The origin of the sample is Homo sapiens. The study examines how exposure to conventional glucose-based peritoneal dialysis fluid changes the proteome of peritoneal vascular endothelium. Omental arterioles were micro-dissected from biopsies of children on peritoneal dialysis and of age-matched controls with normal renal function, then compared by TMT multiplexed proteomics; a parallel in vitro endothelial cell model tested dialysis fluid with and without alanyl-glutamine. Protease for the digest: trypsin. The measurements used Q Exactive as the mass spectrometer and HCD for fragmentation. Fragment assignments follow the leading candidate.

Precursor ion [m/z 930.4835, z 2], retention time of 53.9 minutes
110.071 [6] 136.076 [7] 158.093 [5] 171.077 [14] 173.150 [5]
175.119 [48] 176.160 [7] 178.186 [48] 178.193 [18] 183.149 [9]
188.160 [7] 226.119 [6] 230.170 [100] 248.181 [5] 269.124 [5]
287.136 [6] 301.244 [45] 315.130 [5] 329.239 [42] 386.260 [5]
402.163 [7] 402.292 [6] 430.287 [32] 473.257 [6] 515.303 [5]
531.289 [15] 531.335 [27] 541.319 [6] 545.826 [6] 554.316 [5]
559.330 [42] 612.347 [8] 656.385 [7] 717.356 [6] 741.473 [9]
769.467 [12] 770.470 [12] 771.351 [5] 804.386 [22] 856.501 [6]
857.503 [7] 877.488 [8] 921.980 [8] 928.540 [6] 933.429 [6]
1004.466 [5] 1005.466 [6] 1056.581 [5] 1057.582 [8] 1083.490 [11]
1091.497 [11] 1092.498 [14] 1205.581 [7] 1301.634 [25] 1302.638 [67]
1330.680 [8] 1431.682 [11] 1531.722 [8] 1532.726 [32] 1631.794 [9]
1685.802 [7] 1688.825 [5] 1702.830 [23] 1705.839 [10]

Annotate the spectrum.
158.09 y1-NH3+, 175.12 y1+, 230.17 intact tag, 287.14 y2-NH3+, 301.24 a1+, 315.13 internal-GEQ, 329.24 b1+, 402.16 internal-SGEQ, 402.29 a2+, 430.29 b2+, 531.29 y4+, 531.34 a3+, 541.32 b3-H2O+, 559.33 b3+, 656.39 b4+, 717.36 y6+, 741.47 a5+, 769.47 b5+, 770.47 b5+ 13C, 804.39 y7+, 856.50 b6+, 857.50 b6+ 13C, 933.43 y8+, 1004.47 y9+, 1005.47 y9+ 13C, 1056.58 b8+, 1091.50 y10+, 1092.50 y10+ 13C, 1301.63 y12+, 1531.72 y14+

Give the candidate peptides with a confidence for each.
* (tmt)-VTEPISAESGEQVER	near certain